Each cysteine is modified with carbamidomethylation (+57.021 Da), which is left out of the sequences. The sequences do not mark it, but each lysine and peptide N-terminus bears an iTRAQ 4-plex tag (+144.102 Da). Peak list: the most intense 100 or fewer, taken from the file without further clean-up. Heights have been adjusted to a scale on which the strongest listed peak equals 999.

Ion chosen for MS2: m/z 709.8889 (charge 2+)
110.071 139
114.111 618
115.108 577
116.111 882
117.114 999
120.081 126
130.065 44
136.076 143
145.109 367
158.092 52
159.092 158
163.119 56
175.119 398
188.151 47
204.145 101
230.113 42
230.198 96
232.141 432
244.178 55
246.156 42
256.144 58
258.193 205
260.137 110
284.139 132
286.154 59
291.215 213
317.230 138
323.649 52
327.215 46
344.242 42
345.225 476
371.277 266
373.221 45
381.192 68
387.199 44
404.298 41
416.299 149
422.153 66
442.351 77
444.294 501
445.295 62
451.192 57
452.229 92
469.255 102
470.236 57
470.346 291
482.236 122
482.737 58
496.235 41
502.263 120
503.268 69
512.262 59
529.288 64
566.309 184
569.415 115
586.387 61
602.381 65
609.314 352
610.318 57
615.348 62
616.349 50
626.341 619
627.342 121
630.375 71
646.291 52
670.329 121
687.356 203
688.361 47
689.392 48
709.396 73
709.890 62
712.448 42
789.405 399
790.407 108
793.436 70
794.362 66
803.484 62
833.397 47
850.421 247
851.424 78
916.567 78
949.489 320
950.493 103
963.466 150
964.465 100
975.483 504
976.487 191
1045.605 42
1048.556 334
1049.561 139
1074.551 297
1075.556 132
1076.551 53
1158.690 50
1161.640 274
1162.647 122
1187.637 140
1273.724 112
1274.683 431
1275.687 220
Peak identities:
ion	m/z
y1 +R	175.119
y2 +A	246.156
y4 +PW	529.288
y5 +P	626.341
y6 +Y	789.405
y7 +W	975.483
y8 +V	1074.551
y9 +I	1187.637
b1 +S	232.141
b2 +I	345.225
b3 +V	444.294
b4 +W	630.375
b5 +Y	793.436
y1-NH3	158.092
y4-NH3	512.262
y5-NH3	609.314
b2-H2O	327.215
a1	204.145
a2	317.230
a3	416.299
a4	602.381
prec^2	709.890
int PW-CO	256.144
int PW	284.139
int VW	286.154
int PPW	381.192
int PPWA	452.229
imm. Y	136.076
imm. W	159.092
tag ion	145.109
reporter	114.111
reporter	115.108
reporter	116.111
reporter	117.114
b3 M+1	445.295
y5-NH3 M+1	610.318
y5 M+1	627.342
y6 M+1	790.407
y7 M+1	976.487
y8 M+1	1075.556
y8 M+2	1076.551
Candidate sequences:
* SIVWYPPWAR: firm
Modifications: only the fixed ones
Chemical formula: C68[13C]3H99N16[15N]O14
Error: +0.3 ppm
Cleavages seen: 8 of 9
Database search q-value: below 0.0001
From protein: Armadillo repeat-containing X-linked protein 3 (Armcx3, Q8BHS6)
Order not shown by the fragments: P7-W8

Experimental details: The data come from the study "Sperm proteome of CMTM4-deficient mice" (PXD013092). Species: Mus musculus. Recorded for this sample: material: sperm; itraq mix: Cmtm4 knockout and wild type. The digestion used trypsin. Recorded on Q Exactive.